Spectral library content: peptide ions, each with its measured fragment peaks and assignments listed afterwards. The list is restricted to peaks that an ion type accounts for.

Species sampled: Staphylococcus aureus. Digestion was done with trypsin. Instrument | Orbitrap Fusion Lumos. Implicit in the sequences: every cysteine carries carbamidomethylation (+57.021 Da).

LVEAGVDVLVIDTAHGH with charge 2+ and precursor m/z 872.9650
156.076 ... 0.056 = y1,
183.076 ... 0.030 = int. EA-H2O,
185.164 ... 0.468 = a2,
195.087 ... 0.033 = y2-H2O,
201.087 ... 0.036 = int. EA,
201.123 ... 0.028 = int. VE-CO,
213.159 ... 0.457 = b2,
228.134 ... 0.032 = int. AGV,
229.118 ... 0.089 = int. VE,
258.108 ... 0.077 = int. EAG,
272.123 ... 0.064 = int. GVD,
300.155 ... 0.063 = int. VEA,
314.209 ... 0.047 = a3,
328.186 ... 0.090 = int. DVL,
342.202 ... 0.206 = b3,
343.160 ... 0.056 = int. AGVD,
350.157 ... 0.369 = y3,
357.174 ... 0.071 = int. VEAG,
371.192 ... 0.078 = int. GVDV,
413.238 ... 0.073 = b4,
421.194 ... 0.137 = y4,
427.256 ... 0.053 = int. VDVL,
442.269 ... 0.040 = a5,
470.264 ... 0.098 = b5,
522.243 ... 0.283 = y5,
541.335 ... 0.037 = a6,
569.328 ... 0.043 = b6,
619.257 ... 0.040 = y6-H2O,
637.270 ... 0.340 = y6,
666.344 ... 0.049 = b7-H2O,
684.359 ... 0.144 = b7,
750.354 ... 0.436 = y7,
783.430 ... 0.075 = b8,
831.417 ... 0.036 = y8-H2O,
849.424 ... 0.484 = y8,
962.507 ... 0.674 = y9,
1061.573 ... 0.286 = y10,
1176.599 ... 1.000 = y11,
1275.674 ... 0.197 = y12,
1314.664 ... 0.038 = y13-H2O,
1332.691 ... 0.510 = y13,
1403.724 ... 0.286 = y14,
1532.774 ... 0.233 = y15
ID confidence: 99%

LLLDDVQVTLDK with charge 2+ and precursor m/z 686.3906
129.102 ... 0.044 = y1-H2O,
147.113 ... 0.033 = y1,
199.181 ... 0.625 = a2,
200.140 ... 0.063 = int. VQ-CO,
227.176 ... 0.380 = b2,
228.135 ... 0.075 = int. VQ,
344.149 ... 0.061 = int. LDD,
375.226 ... 0.044 = y3,
476.273 ... 0.237 = y4,
575.347 ... 0.134 = y5,
651.370 ... 0.126 = b6-H2O,
703.409 ... 0.102 = y6,
917.499 ... 0.178 = y8,
1032.529 ... 0.698 = y9,
1145.611 ... 1.000 = y10,
1258.709 ... 0.114 = y11
ID confidence: 99%